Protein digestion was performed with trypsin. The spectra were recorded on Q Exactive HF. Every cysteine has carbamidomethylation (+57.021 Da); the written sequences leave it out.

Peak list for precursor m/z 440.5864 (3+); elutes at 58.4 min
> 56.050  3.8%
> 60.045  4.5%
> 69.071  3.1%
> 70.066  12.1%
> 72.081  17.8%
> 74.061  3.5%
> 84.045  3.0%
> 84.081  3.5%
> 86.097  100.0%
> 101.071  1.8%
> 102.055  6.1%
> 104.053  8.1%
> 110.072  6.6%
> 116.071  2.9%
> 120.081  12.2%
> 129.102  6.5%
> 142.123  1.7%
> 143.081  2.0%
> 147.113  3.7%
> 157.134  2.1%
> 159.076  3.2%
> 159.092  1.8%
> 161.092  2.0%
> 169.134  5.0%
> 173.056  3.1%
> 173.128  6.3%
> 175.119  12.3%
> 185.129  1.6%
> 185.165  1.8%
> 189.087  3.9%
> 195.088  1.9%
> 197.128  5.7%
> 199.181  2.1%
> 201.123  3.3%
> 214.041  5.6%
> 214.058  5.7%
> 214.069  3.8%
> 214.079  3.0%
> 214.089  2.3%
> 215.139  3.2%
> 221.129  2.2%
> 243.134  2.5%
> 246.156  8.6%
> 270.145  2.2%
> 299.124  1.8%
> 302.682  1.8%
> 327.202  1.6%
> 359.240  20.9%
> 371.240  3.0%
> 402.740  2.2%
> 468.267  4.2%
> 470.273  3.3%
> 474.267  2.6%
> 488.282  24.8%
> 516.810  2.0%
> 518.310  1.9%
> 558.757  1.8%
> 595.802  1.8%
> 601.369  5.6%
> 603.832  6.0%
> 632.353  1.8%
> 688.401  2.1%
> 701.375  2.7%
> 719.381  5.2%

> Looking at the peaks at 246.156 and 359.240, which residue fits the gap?
The difference is 113.084, which corresponds to leucine or isoleucine (L/I), residue mass 113.084.

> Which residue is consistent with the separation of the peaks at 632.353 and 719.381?
A gap of 87.028 fits serine (S), residue mass 87.032.

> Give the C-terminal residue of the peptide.
It is arginine (R).

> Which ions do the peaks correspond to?
60.045: imm. S, 74.061: imm. T, 84.045: imm. E-H2O, 86.097: imm. L/I, 102.055: imm. E, 120.081: imm. F, 157.134: int IA-CO, 161.092: int TS-CO, 173.128: int SL-CO, 175.119: y_1, 185.129: int IA, 189.087: int TS, 201.123: int SL, 215.139: int LE-CO, 243.134: int LE, 246.156: y_2, 359.240: y_3, 470.273: y_4-H2O, 488.282: y_4, 601.369: y_5, 603.832: y_10++, 632.353: b_5, 688.401: y_6, 701.375: b_6-H2O, 719.381: b_6

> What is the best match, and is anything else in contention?
INRFTSLEIAR
Confidence in the match: 0.99

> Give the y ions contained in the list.
y1, y2, y3, y4, y5, y6 and y10.